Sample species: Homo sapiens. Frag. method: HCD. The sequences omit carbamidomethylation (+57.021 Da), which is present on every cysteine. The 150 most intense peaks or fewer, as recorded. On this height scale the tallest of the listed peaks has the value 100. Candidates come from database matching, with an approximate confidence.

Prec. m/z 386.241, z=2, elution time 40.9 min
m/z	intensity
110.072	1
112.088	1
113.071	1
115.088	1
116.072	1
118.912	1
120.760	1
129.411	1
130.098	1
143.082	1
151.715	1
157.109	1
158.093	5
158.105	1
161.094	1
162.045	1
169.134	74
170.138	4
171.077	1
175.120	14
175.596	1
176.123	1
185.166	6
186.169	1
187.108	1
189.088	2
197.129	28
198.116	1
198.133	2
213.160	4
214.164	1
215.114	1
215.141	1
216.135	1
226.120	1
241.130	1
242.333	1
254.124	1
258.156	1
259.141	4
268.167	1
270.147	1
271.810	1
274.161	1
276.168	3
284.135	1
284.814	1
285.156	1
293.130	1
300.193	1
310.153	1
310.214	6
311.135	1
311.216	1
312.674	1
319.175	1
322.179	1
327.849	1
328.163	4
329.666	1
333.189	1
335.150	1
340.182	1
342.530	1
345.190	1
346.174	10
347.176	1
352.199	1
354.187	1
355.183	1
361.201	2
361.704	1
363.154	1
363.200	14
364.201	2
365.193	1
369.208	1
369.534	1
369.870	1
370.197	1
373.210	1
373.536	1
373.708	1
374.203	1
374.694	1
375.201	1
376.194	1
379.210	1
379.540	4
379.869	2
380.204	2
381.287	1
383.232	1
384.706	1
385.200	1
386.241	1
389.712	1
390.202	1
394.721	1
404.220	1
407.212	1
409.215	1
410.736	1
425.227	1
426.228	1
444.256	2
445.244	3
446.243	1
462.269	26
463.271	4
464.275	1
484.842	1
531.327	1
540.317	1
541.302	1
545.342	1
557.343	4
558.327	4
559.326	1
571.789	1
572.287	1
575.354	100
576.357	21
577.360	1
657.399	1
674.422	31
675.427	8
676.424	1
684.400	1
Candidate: PVLVSTR (very high, 99%)
Mods: none
Molecular formula: C34H62N10O10
Monoisotopic mass: 770.4650 Da
Matched intensity: 88%
Protein: Acetyl-CoA acetyltransferase, cytosolic (ACAT2, Q9BWD1)
Position in protein: 204-210
Taxon: Homo sapiens
Residues whose order the peaks leave open: none
What each peak is: 112.088 = R-NH3 immonium, 157.109 = y1-H2O, 158.093 = y1-NH3, 161.094 = internal ST-CO, 169.134 = a2, 170.138 = a2 isotope, 171.077 = internal ST-H2O, 175.120 = y1, 176.123 = y1 isotope, 185.166 = internal VL-CO, 186.169 = internal VL-CO isotope, 187.108 = internal VS, 189.088 = internal ST, 197.129 = b2, 198.133 = b2 isotope, 213.160 = internal VL, 214.164 = internal VL isotope, 258.156 = y2-H2O, 259.141 = y2-NH3, 276.168 = y2, 300.193 = internal LVS, 310.214 = b3, 311.216 = b3 isotope, 345.190 = y3-H2O, 346.174 = y3-NH3, 347.176 = y3-NH3 isotope, 363.200 = y3, 364.201 = y3 isotope, 386.241 = precursor++, 444.256 = y4-H2O, 445.244 = y4-NH3, 446.243 = y4-NH3 isotope, 462.269 = y4, 463.271 = y4 isotope, 464.275 = y4 2nd isotope, 557.343 = y5-H2O, 558.327 = y5-NH3, 559.326 = y5-NH3 isotope, 575.354 = y5, 576.357 = y5 isotope, 577.360 = y5 2nd isotope, 657.399 = y6-NH3, 674.422 = y6, 675.427 = y6 isotope